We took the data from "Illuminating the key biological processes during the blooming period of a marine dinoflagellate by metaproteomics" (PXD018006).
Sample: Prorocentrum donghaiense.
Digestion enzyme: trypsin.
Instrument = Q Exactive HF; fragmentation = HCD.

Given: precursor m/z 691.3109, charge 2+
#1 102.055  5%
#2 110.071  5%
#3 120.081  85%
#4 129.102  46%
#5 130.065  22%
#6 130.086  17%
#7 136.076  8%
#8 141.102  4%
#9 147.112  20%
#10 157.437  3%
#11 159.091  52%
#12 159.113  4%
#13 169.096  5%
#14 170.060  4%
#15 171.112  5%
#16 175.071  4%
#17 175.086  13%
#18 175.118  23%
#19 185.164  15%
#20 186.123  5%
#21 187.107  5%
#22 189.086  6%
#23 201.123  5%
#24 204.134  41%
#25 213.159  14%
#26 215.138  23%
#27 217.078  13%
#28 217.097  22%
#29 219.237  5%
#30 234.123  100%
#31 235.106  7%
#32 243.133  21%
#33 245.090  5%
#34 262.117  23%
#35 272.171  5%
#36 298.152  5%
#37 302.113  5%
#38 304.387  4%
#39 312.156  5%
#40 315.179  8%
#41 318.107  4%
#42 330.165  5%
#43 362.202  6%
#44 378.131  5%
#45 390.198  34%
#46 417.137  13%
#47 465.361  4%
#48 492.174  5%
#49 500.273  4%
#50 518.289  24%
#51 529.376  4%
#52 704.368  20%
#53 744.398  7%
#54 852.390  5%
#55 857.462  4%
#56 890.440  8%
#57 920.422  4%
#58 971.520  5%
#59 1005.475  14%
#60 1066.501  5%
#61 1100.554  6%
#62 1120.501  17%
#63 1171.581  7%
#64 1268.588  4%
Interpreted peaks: 147.112 y1+ +K, 204.134 y2+ +G, 390.198 y4+ +GE, 518.289 y5+ +K, 704.368 y6+ +W, 890.440 y7+ +W, 1005.475 y8+ +D, 1120.501 y9+ +D, 262.117 b2+ +NF, 492.174 b4+ +DD, 129.102 y1-H2O+, 130.086 y1-NH3+, 186.123 y2-H2O+, 187.107 y2-NH3+, 500.273 y5-H2O+, 245.090 b2-NH3+, 234.123 a2+, 302.113 DW internal, 315.179 WK internal, 378.131 FDD internal, 417.137 DDW internal, 102.055 E immonium, 120.081 F immonium, 159.091 W immonium
Possible identities:
1) NFDDWWKGEGK (very strong)
Modifications: none
Molecular formula: C64H84N16O19
Calculated mass: 1380.6099 Da
Precursor error: -1.9 ppm
Share of listed intensity explained: 64%
Bond coverage: 8 of 10
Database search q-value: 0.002
Protein: 1-deoxy-D-xylulose-5-phosphate reductoisomerase (PCOR1329_LOCUS63291, A0ABN9W1Z1)
Precursor neutral mass: 1380.607 Da
Order not shown by the fragments: N1-F2, G8-E9